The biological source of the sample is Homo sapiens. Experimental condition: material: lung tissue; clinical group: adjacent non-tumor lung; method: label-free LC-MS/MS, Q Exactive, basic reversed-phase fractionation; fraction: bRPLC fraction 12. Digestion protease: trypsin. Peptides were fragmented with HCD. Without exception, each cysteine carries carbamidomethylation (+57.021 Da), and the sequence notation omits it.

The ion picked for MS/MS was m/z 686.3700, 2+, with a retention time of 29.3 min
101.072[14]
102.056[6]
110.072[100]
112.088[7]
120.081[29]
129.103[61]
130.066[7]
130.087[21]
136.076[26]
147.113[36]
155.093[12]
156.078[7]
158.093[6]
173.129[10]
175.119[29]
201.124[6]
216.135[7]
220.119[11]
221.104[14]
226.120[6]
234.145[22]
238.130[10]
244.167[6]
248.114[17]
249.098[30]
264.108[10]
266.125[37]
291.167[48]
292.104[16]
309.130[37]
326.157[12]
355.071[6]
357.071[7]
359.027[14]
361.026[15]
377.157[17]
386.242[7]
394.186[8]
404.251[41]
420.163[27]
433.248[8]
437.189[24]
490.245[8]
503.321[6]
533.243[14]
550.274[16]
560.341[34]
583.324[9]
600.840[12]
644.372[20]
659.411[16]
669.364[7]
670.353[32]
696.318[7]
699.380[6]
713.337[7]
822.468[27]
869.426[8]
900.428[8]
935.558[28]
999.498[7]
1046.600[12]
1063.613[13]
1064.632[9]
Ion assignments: y1 (147.113), y2 (234.145), y3 (291.167), y4 (404.251), y5 (503.321), y6 (560.341), y7 (659.411), y8 (822.468), y9 (935.558), y10 (1063.613), y11^2 (600.840), b2 (309.130), b3 (437.189), b4 (550.274), b5 (713.337), b7 (869.426), y1-H2O (129.103), y1-NH3 (130.087), y2-H2O (216.135), y4-H2O (386.242), b2-NH3 (292.104), b3-NH3 (420.163), b4-NH3 (533.243), b5-NH3 (696.318), int HQ-CO (238.130), int HQ (266.125), int LYVG (433.248), imm. Q (101.072), imm. H (110.072), imm. Y (136.076)
Match: (+43.01)-QHQLYVGVLGSK, 99%
Monoisotopic mass: 1370.7306 Da | Precursor mass error: -3.8 ppm | Share of listed intensity explained: 64% | Source protein: N(G),N(G)-dimethylarginine dimethylaminohydrolase 1 (DDAH1, O94760) | Position in protein: 46-57 | Measured neutral mass: 1370.725 Da